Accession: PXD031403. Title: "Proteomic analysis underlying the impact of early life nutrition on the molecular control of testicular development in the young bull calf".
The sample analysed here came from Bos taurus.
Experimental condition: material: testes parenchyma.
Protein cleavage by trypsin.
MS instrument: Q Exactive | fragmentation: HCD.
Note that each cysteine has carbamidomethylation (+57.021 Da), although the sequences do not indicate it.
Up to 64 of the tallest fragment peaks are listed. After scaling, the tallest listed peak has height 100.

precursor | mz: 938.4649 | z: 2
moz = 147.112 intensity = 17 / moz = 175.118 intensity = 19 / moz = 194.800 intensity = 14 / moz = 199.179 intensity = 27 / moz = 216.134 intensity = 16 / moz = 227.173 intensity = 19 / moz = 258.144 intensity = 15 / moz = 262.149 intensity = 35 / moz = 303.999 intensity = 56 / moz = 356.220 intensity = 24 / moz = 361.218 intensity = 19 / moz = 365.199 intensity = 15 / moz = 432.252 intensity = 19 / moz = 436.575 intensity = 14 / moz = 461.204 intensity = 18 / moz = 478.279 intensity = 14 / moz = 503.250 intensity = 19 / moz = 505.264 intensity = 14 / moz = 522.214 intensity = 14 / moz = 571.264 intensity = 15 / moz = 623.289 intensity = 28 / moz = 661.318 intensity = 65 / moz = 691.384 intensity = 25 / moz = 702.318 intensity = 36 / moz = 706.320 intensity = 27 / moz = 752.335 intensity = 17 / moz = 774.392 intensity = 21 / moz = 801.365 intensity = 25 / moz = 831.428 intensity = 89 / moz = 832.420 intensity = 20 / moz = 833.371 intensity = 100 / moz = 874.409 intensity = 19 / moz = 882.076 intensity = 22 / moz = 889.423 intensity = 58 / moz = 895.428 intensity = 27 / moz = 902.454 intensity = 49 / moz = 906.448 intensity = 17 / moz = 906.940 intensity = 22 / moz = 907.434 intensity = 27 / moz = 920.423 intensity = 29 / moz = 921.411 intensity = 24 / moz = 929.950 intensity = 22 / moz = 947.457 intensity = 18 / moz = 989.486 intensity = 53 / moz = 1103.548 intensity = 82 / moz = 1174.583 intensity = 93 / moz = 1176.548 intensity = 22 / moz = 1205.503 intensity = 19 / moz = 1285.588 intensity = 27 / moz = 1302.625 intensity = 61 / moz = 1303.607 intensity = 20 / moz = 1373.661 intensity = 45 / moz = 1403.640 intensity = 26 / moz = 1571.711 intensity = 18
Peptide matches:
1. ILEM[+15.9949]AQANSAGINDAVSR [secure]
Calculated monoisotopic mass: 1874.9156 Da | Cleavages seen: 15 of 17 | Taxon: Bos taurus | Precursor neutral mass: 1874.915 Da
Annotated peaks: 175.118 is y1 | 199.179 is a2 | 227.173 is b2 | 258.144 is internal AVS | 262.149 is y2 | 356.220 is b3 | 361.218 is y3 | 432.252 is y4 | 461.204 is internal LEM[+15.9949]A | 503.250 is b4 | 661.318 is y6 | 752.335 is y15-NH3^2+ | 774.392 is y7 | 831.428 is y8 | 902.454 is y9 | 929.950 is precursor-NH3^2+ | 989.486 is y10 | 1103.548 is y11 | 1174.583 is y12 | 1285.588 is y13-NH3 | 1302.625 is y13 | 1373.661 is y14